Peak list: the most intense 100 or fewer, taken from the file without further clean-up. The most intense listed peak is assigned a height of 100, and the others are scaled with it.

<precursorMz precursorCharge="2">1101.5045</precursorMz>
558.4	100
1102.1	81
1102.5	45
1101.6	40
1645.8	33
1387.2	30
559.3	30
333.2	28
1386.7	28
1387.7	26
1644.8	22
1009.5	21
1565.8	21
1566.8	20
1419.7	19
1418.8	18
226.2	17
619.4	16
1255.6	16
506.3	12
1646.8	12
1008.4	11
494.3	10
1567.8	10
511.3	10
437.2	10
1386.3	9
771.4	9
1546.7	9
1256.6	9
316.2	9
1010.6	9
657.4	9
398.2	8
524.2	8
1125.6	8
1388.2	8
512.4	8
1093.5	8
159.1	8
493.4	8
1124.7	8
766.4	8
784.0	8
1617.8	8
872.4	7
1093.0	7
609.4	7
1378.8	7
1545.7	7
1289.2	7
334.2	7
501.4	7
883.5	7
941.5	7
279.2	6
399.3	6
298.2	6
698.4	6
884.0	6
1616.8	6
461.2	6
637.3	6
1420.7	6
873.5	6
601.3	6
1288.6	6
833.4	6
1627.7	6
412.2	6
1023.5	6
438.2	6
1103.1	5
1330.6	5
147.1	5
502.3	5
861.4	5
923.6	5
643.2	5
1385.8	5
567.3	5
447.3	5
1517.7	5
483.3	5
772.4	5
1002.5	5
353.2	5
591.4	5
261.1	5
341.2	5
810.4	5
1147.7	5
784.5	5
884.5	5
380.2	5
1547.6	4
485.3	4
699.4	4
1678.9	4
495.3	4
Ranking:
1. TGYDSIFYMDHTNVPQWK	99%
Modified residues: none
Chemical formula: C101H140N24O30S
Calculated mass: 2200.9888 Da
Bond coverage: 14 of 17
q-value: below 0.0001
Source protein: Luciferase family protein (Nmar_1109, A9A4M7)
Position in protein: 38-55
Species: Nitrosopumilus maritimus
Measured neutral mass: 2200.994 Da
Order not fixed by the main ion series: T1-D4
Fragment ions: 147.1 = y1, 316.2 = y2-NH3, 333.2 = y2, 437.2 = b4, 461.2 = y3, 506.3 = b5-H2O, 524.2 = b5, 558.4 = y4, 559.3 = y4+i, 609.4 = a6, 619.4 = b6-H2O, 637.3 = b6, 657.4 = y5, 766.4 = b7-H2O, 771.4 = y6, 772.4 = y6+i, 784.5 = b7, 872.4 = y7, 883.5 = y14(2+), 1009.5 = y8, 1010.6 = y8+i, 1124.7 = y9, 1255.6 = y10, 1256.6 = y10+i, 1330.6 = b11, 1418.8 = y11, 1419.7 = y11+i, 1517.7 = a13, 1545.7 = b13, 1565.8 = y12, 1566.8 = y12+i, 1616.8 = a14, 1627.7 = b14-NH3, 1644.8 = b14, 1678.9 = y13

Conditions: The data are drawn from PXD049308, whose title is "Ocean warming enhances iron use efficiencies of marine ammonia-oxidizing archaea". Species of origin: Nitrosopumilus maritimus SCM1. Conditions of this sample: strain: SCM1; material: whole cells; medium: trace metal clean medium with 1 mM ammonia. Enzyme: trypsin. Spectrometer: Orbitrap Fusion. Fragments were measured at unit resolution, so match them within 0.5 m/z.